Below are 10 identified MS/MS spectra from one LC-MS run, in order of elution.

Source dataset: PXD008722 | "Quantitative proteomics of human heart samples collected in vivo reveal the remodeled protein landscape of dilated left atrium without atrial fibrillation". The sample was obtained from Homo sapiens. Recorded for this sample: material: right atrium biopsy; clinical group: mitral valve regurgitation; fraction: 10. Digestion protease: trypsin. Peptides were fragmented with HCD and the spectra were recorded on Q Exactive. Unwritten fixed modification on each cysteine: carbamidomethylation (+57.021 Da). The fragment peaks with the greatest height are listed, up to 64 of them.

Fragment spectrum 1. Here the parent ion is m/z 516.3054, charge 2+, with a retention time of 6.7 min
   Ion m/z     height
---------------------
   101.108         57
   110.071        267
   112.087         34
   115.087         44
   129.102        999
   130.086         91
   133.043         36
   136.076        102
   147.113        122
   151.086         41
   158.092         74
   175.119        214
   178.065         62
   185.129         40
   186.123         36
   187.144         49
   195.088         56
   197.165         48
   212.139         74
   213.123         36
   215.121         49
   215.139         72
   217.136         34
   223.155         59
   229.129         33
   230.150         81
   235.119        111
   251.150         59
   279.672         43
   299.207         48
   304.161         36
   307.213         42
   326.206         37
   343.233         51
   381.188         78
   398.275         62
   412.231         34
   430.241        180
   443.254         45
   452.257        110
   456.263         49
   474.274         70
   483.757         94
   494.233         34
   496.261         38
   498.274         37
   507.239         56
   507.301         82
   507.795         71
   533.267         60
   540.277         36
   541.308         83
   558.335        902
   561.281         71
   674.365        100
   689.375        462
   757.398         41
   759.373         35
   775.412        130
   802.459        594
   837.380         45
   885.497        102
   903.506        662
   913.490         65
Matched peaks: {"y1": 147.113, "y5": 558.335, "y5++": 279.672, "y6": 689.375, "y7": 802.459, "y8": 903.506, "y8++": 452.257, "b2": 230.150, "b3": 343.233, "b4": 474.274, "b8": 885.497, "b8++": 443.254, "y1-H2O": 129.102, "y1-NH3": 130.086, "y5-NH3": 541.308, "b2-H2O": 212.139, "b2-NH3": 213.123, "b3-NH3": 326.206, "b4-H2O": 456.263, "b4-NH3++": 229.129, "a1": 101.108, "prec-H2O++": 507.301, "prec-NH3++": 507.795, "internal TI-CO": 187.144, "internal TI": 215.139, "internal PGTR": 412.231, "R-NH3 immonium": 112.087}
Possible peptides:
* KTIMPGTRK, secure
Molecular formula: C44H82N14O12S
Monoisotopic mass: 1030.5957 Da
Bond coverage: 5 of 8
Protein: Four and a half LIM domains protein 2 (FHL2, Q14192)

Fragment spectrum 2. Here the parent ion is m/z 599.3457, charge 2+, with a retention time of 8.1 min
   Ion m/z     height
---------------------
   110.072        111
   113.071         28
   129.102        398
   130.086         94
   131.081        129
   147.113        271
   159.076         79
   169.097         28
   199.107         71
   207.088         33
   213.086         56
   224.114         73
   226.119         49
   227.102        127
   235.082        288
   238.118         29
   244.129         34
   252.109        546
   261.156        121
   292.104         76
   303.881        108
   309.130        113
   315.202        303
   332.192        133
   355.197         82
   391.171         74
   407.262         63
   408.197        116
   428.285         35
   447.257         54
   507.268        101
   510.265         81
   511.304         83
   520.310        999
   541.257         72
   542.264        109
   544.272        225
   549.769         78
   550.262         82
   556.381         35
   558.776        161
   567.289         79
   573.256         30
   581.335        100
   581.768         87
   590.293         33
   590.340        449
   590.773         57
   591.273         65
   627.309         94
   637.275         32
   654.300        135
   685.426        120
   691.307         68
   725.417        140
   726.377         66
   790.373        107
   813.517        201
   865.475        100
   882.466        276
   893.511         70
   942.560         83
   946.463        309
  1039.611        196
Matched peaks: {"y1": 147.113, "y3": 315.202, "y4": 428.285, "y5": 556.381, "y6": 685.426, "y7": 813.517, "y7++": 407.262, "y8": 942.560, "y9": 1039.611, "y9++": 520.310, "b2": 159.076, "y1-H2O": 129.102, "y1-NH3": 130.086, "y9-H2O++": 511.304, "b3-H2O": 238.118, "b8-H2O": 865.475, "a2": 131.081, "prec-H2O++": 590.340, "internal PEK": 355.197, "internal PEKEKL": 725.417}
Possible peptides:
* GTPEKEKLPAK, secure
Molecular formula: C53H92N14O17
Monoisotopic mass: 1196.6765 Da
Bond coverage: 8 of 10
Protein: Sorbin and SH3 domain-containing protein 2 (SORBS2, O94875)
Probable second peptide in the scan: NHGVVM(+15.99)PDANK (2+, m/z 599.29): b2 252.109, y2 261.156, b3 309.130, y3 332.192, b4 408.197, b5 507.268, y5 544.272, b6 654.300, y6 691.307, y7 790.373, y9 946.463

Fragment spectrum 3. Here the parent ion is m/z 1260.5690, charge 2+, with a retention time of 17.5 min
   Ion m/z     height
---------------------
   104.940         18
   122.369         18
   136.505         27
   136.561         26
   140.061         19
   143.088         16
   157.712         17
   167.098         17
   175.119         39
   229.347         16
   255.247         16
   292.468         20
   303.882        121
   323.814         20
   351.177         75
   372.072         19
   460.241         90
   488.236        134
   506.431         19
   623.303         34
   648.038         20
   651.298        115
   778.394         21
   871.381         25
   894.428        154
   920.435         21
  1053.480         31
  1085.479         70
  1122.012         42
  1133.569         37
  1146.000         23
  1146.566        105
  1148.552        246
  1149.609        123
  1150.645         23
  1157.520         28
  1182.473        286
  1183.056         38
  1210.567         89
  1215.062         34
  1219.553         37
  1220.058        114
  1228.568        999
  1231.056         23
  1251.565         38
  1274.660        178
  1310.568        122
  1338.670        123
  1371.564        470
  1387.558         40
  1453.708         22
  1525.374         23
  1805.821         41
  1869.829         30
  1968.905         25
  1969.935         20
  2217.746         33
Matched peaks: {"y1": 175.119, "y6": 871.381, "y9": 1210.567, "y10": 1338.670, "y11": 1453.708, "y15": 1869.829, "y17++": 1085.479, "b4": 351.177, "b5": 488.236, "b6": 651.298, "b11": 1182.473, "b12": 1310.568, "y9-CH4SO": 1146.566, "y10-CH4SO": 1274.660, "y16-CH4SO": 1968.905, "y17-CH4SO++": 1053.480, "a5": 460.241, "a6": 623.303, "prec-CH4SO++": 1228.568, "prec-H2O++": 1251.565}
Possible peptides:
* AAAHHYGAQCDKPNKEFM(+15.99)LCR, probable
Molecular formula: C106H162N34O32S3
Monoisotopic mass: 2519.1257 Da
Bond coverage: 8 of 20
Protein: NADH dehydrogenase [ubiquinone] 1 alpha subcomplex subunit 8 (NDUFA8, P51970)

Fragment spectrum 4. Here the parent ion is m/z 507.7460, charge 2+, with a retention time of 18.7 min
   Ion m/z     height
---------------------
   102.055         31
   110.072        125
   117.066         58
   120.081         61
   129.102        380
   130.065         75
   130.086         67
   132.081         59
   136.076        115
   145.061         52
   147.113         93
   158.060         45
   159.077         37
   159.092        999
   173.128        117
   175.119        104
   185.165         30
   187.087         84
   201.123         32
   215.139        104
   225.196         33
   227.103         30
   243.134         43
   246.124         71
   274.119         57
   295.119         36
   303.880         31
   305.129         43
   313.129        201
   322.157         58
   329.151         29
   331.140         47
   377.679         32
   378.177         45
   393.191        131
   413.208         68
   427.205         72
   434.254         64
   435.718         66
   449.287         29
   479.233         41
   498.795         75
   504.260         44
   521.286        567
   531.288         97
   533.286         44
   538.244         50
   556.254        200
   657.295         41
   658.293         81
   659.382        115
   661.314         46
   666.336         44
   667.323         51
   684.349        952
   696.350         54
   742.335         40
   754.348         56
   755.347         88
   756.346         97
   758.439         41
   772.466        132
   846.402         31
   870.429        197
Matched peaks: {"y1": 147.113, "y3": 434.254, "y4": 521.286, "y5": 684.349, "y6": 870.429, "y6++": 435.718, "y7++": 479.233, "b2": 145.061, "b3": 331.140, "y1-H2O": 129.102, "y1-NH3": 130.086, "y4-NH3": 504.260, "y5-H2O": 666.336, "y5-NH3": 667.323, "y6-NH3++": 427.205, "b3-H2O": 313.129, "a2": 117.066, "internal SW-CO": 246.124, "internal SW": 274.119, "internal YSMR": 538.244, "Y immonium": 136.076, "W immonium": 159.092}
Possible peptides:
* GSWYSMRK, secure
Molecular formula: C45H67N13O12S
Monoisotopic mass: 1013.4753 Da
Bond coverage: 6 of 7
Protein: Fibrinogen beta chain (FGB, P02675)

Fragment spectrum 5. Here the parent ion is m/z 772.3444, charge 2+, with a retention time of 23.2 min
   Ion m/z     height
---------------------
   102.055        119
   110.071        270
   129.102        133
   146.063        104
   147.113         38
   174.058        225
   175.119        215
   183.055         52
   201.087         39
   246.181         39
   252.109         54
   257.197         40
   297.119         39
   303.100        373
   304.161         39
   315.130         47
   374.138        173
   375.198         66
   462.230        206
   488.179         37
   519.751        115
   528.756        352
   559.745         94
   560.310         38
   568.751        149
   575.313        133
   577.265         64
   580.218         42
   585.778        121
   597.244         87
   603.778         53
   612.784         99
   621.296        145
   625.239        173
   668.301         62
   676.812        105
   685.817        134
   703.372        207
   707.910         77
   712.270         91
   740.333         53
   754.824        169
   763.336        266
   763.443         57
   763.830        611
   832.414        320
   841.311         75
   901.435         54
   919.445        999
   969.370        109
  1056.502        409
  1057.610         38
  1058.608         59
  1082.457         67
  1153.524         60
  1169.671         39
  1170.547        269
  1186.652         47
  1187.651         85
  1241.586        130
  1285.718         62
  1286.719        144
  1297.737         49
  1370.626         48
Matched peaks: {"y1": 175.119, "y2": 304.161, "y3": 375.198, "y4": 462.230, "y5": 575.313, "y6": 703.372, "y7": 832.414, "y8": 919.445, "y9": 1056.502, "y9++": 528.756, "y10": 1170.547, "y10++": 585.778, "y11": 1241.586, "y11++": 621.296, "y12": 1370.626, "y12++": 685.817, "b1": 174.058, "b2": 303.100, "b3": 374.138, "b4": 488.179, "b5": 625.239, "b6": 712.270, "b7": 841.311, "b8": 969.370, "b9": 1082.457, "y8-H2O": 901.435, "y9-H2O++": 519.751, "y10-NH3": 1153.524, "y10-NH3++": 577.265, "y11-NH3++": 612.784, "y12-H2O++": 676.812, "a1": 146.063, "a5": 597.244, "prec-H2O++": 763.336, "prec-NH3++": 763.830, "internal EA": 201.087, "internal NH": 252.109, "internal EAN-H2O": 297.119, "internal EAN": 315.130, "E immonium": 102.055, "H immonium": 110.071}
Possible peptides:
* (+42.01)-MEANHSEQLSAER, secure
Molecular formula: C61H98N20O25S
Monoisotopic mass: 1542.6733 Da
Bond coverage: 12 of 12
Protein: Beta-taxilin (TXLNB, Q8N3L3)

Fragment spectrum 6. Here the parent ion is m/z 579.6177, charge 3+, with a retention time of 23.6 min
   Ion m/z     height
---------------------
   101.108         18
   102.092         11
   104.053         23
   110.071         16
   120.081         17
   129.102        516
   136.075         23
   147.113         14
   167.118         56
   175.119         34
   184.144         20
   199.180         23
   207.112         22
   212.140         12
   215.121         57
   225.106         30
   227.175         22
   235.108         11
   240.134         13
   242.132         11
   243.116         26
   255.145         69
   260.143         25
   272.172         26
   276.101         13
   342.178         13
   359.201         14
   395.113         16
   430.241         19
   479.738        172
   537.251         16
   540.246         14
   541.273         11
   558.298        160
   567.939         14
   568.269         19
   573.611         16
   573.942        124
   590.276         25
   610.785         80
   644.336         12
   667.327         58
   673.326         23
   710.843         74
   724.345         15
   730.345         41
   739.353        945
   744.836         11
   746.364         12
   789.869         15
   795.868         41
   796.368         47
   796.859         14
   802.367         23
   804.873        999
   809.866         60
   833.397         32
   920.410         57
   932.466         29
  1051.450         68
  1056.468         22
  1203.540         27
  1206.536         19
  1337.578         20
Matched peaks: {"y1": 175.119, "y2": 272.172, "y3": 359.201, "y4": 430.241, "y5": 558.298, "y6": 673.326, "y7": 802.367, "y8++": 479.738, "y9++": 537.251, "y10++": 610.785, "y11++": 667.327, "y12++": 710.843, "y13++": 739.353, "y14++": 804.873, "b2": 260.143, "b10++": 590.276, "y2-NH3": 255.145, "y3-NH3": 342.178, "y4-NH3++": 207.112, "y5-NH3": 541.273, "y9-NH3": 1056.468, "y10-NH3": 1203.540, "y13-H2O++": 730.345, "y14-H2O++": 795.868, "y14-NH3++": 796.368, "b2-H2O": 242.132, "b2-NH3": 243.116, "a1": 101.108, "prec-H2O+++": 573.611, "prec-NH3+++": 573.942, "internal MGS": 276.101, "M immonium": 104.053, "F immonium": 120.081}
Possible peptides:
* KMGSIFDREDQASPR, secure
Molecular formula: C72H117N23O25S
Monoisotopic mass: 1735.8312 Da
Bond coverage: 14 of 14
Protein: Smoothelin (SMTN, P53814)

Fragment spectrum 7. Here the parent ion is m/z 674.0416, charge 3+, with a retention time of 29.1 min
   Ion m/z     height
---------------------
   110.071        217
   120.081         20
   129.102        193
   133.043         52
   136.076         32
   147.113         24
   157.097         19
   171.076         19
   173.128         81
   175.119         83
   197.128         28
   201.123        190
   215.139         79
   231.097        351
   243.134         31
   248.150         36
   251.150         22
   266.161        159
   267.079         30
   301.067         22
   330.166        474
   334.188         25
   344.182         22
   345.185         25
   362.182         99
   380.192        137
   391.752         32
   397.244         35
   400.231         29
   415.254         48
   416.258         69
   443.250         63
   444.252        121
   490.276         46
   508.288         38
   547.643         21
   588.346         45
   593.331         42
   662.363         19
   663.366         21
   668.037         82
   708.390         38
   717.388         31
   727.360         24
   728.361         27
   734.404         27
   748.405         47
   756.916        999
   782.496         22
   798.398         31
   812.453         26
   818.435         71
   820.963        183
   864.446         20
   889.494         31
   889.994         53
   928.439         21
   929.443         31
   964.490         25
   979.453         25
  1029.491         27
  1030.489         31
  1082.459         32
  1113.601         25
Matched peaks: {"y1": 175.119, "y3": 400.231, "y6": 782.496, "y6++": 391.752, "y12++": 708.390, "y13++": 756.916, "y14++": 820.963, "y14+++": 547.643, "y15++": 889.494, "y15+++": 593.331, "b2": 243.134, "b3": 380.192, "b4": 508.288, "b6": 662.363, "y13-NH3++": 748.405, "y14-NH3++": 812.453, "b3-H2O": 362.182, "b4-H2O": 490.276, "a2": 215.139, "prec-H2O+++": 668.037, "internal IH": 251.150, "internal HK": 266.161, "H immonium": 110.071, "Y immonium": 136.076, "y15++ isotope": 889.994}
Possible peptides:
* EIHKPGYLANDRLLPQR, secure
Molecular formula: C90H146N28O25
Monoisotopic mass: 2019.1014 Da
Bond coverage: 8 of 16
Protein: Radixin (RDX, P35241)

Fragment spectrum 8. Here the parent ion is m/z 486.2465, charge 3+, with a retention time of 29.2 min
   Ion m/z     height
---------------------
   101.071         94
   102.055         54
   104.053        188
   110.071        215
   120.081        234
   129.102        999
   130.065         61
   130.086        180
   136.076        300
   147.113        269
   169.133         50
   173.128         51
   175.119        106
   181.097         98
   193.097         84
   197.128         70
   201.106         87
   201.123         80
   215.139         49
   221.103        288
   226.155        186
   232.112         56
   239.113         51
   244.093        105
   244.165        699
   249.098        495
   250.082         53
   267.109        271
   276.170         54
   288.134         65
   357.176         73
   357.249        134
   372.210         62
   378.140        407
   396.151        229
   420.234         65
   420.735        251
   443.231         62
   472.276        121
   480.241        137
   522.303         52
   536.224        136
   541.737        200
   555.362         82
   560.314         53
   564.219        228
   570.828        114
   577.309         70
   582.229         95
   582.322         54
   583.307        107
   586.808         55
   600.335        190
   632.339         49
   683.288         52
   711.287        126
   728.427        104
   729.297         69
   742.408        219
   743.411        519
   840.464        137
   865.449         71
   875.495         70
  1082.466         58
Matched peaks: {"y1": 147.113, "y2": 244.165, "y3": 357.249, "y4": 472.276, "y5": 600.335, "y6": 728.427, "y7": 875.495, "y10+++": 443.231, "b2": 267.109, "b3": 396.151, "b4": 582.229, "b5": 729.297, "y1-H2O": 129.102, "y1-NH3": 130.086, "y2-H2O": 226.155, "y5-H2O": 582.322, "y5-NH3": 583.307, "y9-H2O++": 586.808, "b2-H2O": 249.098, "b3-H2O": 378.140, "b4-H2O": 564.219, "b5-H2O": 711.287, "b8-H2O": 1082.466, "b8-H2O++": 541.737, "a1": 102.055, "a2": 239.113, "prec-H2O+++": 480.241, "internal QD": 244.093, "internal FK": 276.170, "internal QDL": 357.176, "Q immonium": 101.071, "H immonium": 110.071, "F immonium": 120.081}
Possible peptides:
* EHEWFKQDLPK, secure
Molecular formula: C68H97N17O19
Monoisotopic mass: 1455.7147 Da
Bond coverage: 10 of 10
Protein: 5'-AMP-activated protein kinase catalytic subunit alpha-1 (PRKAA1, Q13131)

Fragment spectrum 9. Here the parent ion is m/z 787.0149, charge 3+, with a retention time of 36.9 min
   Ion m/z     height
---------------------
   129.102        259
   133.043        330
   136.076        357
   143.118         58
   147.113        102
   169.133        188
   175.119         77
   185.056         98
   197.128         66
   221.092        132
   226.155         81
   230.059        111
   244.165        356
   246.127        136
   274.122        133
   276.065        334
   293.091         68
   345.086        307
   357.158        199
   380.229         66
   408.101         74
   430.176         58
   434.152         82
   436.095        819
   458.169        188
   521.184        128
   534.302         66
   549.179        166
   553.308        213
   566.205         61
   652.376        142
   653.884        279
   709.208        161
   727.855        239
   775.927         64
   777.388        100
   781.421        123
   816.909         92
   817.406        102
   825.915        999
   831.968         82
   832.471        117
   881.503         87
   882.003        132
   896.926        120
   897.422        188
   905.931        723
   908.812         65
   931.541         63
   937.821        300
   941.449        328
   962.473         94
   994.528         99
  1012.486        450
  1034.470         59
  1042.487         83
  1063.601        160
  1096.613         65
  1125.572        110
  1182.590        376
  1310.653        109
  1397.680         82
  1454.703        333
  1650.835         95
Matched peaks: {"y1": 147.113, "y4": 553.308, "y5": 652.376, "y6": 781.421, "y7": 941.449, "y8": 1012.486, "y9": 1125.572, "y10": 1182.590, "y11": 1310.653, "y12": 1397.680, "y13": 1454.703, "y13++": 727.855, "y14++": 777.388, "y15": 1650.835, "y15++": 825.915, "y16++": 905.931, "y17++": 962.473, "y18++": 1042.487, "b2": 276.065, "b3": 436.095, "b4": 549.179, "b5": 709.208, "y1-H2O": 129.102, "y15-H2O++": 816.909, "y15-NH3++": 817.406, "y16-H2O++": 896.926, "y16-NH3++": 897.422, "a1": 133.043, "a3": 408.101, "a4": 521.184, "internal PV-CO": 169.133, "internal PV": 197.128, "internal CI-CO": 246.127, "internal CI": 274.122, "internal CPV": 357.158, "internal CIC": 434.152, "Y immonium": 136.076}
Possible peptides:
* CDCICPVGSQGLACEVSYRK, secure
Molecular formula: C95H155N29O33S4
Monoisotopic mass: 2358.0225 Da
Bond coverage: 16 of 19
Protein: Complement component C8 beta chain (C8B, P07358)

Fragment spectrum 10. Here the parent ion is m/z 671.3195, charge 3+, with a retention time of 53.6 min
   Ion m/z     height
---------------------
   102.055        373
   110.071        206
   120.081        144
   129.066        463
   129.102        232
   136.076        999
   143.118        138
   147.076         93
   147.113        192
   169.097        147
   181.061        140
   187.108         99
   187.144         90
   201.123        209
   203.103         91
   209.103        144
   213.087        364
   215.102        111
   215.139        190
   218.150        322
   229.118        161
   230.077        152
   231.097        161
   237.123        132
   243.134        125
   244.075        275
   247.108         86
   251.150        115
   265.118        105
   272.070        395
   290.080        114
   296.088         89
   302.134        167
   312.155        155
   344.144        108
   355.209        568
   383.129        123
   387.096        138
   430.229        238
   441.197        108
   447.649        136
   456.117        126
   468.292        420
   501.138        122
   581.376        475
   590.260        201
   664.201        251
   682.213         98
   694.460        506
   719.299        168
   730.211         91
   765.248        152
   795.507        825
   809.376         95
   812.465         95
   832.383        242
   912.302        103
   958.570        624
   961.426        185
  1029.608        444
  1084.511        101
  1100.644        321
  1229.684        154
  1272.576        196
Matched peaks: {"y1": 147.113, "y2": 218.150, "y3": 355.209, "y4": 468.292, "y5": 581.376, "y6": 694.460, "y7": 795.507, "y8": 958.570, "y9": 1029.608, "y10": 1100.644, "y11": 1229.684, "b2": 290.080, "b5": 682.213, "b7": 912.302, "y1-H2O": 129.102, "y2-NH3": 201.123, "b2-H2O": 272.070, "b3-H2O": 387.096, "b4-H2O": 501.138, "b5-H2O": 664.201, "b6-H2O": 765.248, "a1": 102.055, "internal TL-CO": 187.144, "internal TE-CO": 203.103, "internal HA": 209.103, "internal TE-H2O": 213.087, "internal TL": 215.139, "internal DN": 230.077, "internal TE": 231.097, "internal YT-CO": 237.123, "internal YT-H2O": 247.108, "internal LH": 251.150, "internal YT": 265.118, "internal TEA": 302.134, "H immonium": 110.071, "Y immonium": 136.076}
Possible peptides:
* ECDNYTEAAYTLLLHAK, secure
Molecular formula: C88H134N22O30S
Monoisotopic mass: 2010.9357 Da
Bond coverage: 13 of 16
Protein: Dedicator of cytokinesis protein 1 (DOCK1, Q14185)